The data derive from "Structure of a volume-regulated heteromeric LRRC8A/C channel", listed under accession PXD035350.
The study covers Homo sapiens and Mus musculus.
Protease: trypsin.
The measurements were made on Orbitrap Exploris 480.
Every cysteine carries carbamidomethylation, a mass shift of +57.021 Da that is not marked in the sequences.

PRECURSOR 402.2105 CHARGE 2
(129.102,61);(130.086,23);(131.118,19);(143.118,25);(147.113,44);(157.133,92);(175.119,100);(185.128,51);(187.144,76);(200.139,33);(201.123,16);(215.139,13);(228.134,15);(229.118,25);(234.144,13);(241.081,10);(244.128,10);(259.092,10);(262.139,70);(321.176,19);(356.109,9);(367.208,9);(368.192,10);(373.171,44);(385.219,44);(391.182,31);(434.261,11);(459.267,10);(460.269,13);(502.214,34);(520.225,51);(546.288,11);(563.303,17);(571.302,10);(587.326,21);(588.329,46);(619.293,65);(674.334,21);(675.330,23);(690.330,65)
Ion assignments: a2 157.13, y2 262.14, y6 690.33, y5 619.29, y1-H2O 129.10, y4 520.23, b2 185.13, y1 147.11, y3-H2O 373.17, y4-H2O 502.21, y3 391.18, internal VE 229.12, y1-NH3 130.09, internal VE-CO 201.12, internal EE 259.09, y2-H2O 244.13, internal EE-H2O 241.08
Best hit: LAVEEDK (0.99)
Modifications: none | Chemical formula: C34H58N8O14 | Backbone bonds with an ion: 6 of 6 | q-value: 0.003 | Observed mass: 802.406 Da | Specificity: one end was not made by the enzyme | Order not fixed by the main ion series: none